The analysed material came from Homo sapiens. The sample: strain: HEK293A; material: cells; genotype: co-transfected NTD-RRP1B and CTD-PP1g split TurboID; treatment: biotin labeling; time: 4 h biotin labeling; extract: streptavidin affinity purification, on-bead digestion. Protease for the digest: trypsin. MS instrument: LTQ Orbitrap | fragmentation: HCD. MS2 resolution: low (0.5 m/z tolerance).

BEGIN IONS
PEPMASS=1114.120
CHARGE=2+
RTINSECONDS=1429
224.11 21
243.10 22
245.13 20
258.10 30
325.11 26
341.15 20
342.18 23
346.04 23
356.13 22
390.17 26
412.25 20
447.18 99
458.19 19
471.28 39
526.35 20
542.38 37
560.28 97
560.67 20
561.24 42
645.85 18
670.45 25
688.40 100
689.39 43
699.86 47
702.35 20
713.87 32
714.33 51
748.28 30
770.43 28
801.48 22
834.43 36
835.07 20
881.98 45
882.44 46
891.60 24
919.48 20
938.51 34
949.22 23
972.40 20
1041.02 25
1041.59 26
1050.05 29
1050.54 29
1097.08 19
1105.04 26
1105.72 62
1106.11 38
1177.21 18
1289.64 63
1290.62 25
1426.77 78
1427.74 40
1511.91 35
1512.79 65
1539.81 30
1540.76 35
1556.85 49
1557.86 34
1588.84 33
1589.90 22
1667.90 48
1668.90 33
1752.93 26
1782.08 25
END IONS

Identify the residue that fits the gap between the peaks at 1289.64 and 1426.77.
The peaks are 137.13 apart, matching histidine (H) with residue mass 137.06.

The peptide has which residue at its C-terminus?
Lysine, written K.

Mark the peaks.
- 390.17: y4
- 447.18: y5 +G
- 560.28: y6 +L
- 688.40: y7 +K
- 801.48: y8 +I
- 938.51: y9 +H
- 1588.84: y14
- 972.40: y17++ +NQL
- 526.35: b5
- 1289.64: b11
- 1426.77: b12 +H
- 713.87: b12++
- 1539.81: b13 +I
- 770.43: b13++
- 1667.90: b14 +K
- 834.43: b14++
- 919.48: b16++ +LG
- 1041.02: b19++ +GGE
- 258.10: y2-H2O
- 670.45: y7-H2O
- 1050.54: y10-NH3
- 1105.04: parent-H2O++
- 689.39: y7 13C
- 1290.62: b11 13C
- 1427.74: b12 13C
- 1540.76: b13 13C
- 1589.90: y14 13C
- 1668.90: b14 13C

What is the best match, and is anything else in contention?
ALVNQLHERVEHIKLGGGEK, probability 0.99

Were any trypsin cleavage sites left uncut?
The chain stayed uncut after R9 and K14, which makes 2.

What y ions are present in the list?
y4, y5, y6, y7, y8, y9, y14 and y17.

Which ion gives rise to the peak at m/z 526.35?
The peak at m/z 526.35 is b5: the first 5 residues (ALVNQ), charge 1+.